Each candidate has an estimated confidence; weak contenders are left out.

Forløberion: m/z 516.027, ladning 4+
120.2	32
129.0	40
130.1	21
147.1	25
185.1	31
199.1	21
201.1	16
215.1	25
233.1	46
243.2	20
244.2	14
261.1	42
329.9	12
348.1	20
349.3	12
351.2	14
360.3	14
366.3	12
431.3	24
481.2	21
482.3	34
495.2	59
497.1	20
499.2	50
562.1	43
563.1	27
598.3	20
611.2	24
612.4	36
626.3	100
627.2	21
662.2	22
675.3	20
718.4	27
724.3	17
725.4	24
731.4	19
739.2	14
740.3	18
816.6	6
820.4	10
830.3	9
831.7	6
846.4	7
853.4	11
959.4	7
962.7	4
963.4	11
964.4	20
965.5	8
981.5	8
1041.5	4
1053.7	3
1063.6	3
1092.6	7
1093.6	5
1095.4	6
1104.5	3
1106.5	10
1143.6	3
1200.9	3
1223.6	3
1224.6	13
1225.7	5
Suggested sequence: FLVHNIKELEVLMM(+15.99)SNK
Confidence: 0.85
Next best: FLVHNIKELEVLM(+15.99)MSNK, 0.10
These differ only in where the modification sits.
Elemental formula: C92H153N23O26S2 | Monoisotopic mass: 2060.0799 Da | Share of listed intensity explained: 49% | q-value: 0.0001 | Measured neutral mass: 2060.079 Da | Residues whose order the peaks leave open: F1-V3, K7-E8, L9-E10, S15-N16
Fragment matches under the best match: 129.0 y1-H2O, 147.1 y1, 233.1 a2, 243.2 b2-H2O or y2-H2O, 261.1 y2 or b2, 348.1 y3, 360.3 b3, 482.3 b8-H2O 2+, 495.2 y4, 497.1 b4, 611.2 b5, 612.4 b10 2+, 626.3 y5, 627.2 y5 isotope, 662.2 b11 2+, 718.4 b12 2+, 724.3 b6, 739.2 y6, 820.4 y7-H2O, 981.5 b8, 1223.6 b10

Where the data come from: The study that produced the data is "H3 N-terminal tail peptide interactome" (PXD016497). The biological material was derived from Xenopus laevis. The sample: material: egg extract; extract: biotinylated H3.3 N-terminal tail peptide pull-down, streptavidin beads. Protein digestion was performed with trypsin. Fragmentation by HCD; spectra measured on Orbitrap Fusion. Fragments were measured at unit resolution, so match them within 0.5 m/z.